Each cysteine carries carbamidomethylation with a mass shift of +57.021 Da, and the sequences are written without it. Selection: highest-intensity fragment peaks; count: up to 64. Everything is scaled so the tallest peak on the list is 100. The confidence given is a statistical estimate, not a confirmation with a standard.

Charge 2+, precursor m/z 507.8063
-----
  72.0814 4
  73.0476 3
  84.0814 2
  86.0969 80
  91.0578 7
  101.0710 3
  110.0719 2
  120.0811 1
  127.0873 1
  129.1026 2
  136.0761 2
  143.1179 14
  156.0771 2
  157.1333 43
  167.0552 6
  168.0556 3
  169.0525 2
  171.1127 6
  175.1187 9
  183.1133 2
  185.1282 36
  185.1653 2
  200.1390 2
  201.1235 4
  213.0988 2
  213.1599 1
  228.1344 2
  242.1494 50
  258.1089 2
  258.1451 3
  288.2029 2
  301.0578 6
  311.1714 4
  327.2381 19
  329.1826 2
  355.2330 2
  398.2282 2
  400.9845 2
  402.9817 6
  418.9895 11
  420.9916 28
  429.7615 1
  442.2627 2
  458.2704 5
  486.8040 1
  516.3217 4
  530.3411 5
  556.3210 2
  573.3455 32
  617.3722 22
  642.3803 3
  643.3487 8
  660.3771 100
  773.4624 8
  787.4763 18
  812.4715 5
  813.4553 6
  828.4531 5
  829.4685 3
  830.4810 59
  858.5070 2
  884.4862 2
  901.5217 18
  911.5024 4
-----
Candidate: LAGLSGGK(+43.01)LR (confidence 0.90)
Bonds covered: 8 of 9; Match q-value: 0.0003; Source protein: Universal stress protein (ALP65_03397, A0A069Q7U2)
Fragment annotation:
immonium L/I: 86.0969
int. GL-CO: 143.1179
a2: 157.1333
int. GL: 171.1127
y1: 175.1187
int. LS-H2O: 183.1133
b2: 185.1282
int. LS: 201.1235
b3: 242.1494
int. GLS: 258.1451
y2: 288.2029
a4: 327.2381
int. AGLS: 329.1826
b4: 355.2330
b5: 442.2627
y4: 516.3217
y5-NH3: 556.3210
y5: 573.3455
y6-NH3: 643.3487
y6: 660.3771
y7: 773.4624
y8-H2O: 812.4715
y8-NH3: 813.4553
y8: 830.4810
y9-NH3: 884.4862
y9: 901.5217

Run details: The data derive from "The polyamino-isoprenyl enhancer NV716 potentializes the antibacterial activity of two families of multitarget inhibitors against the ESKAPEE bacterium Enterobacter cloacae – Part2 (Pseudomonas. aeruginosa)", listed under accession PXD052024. The sample was prepared from Pseudomonas aeruginosa BWHPSA046. Sample conditions: strain: PAO1; material: total cell lysate; extract: streptavidin enrichment of desthiobiotin-clicked proteins. The peptides come from proteins digested with trypsin. The peptides were measured on Q Exactive Plus. The peak lists were processed by MaxQuant, which moves fragments of known charge to their 1+ m/z.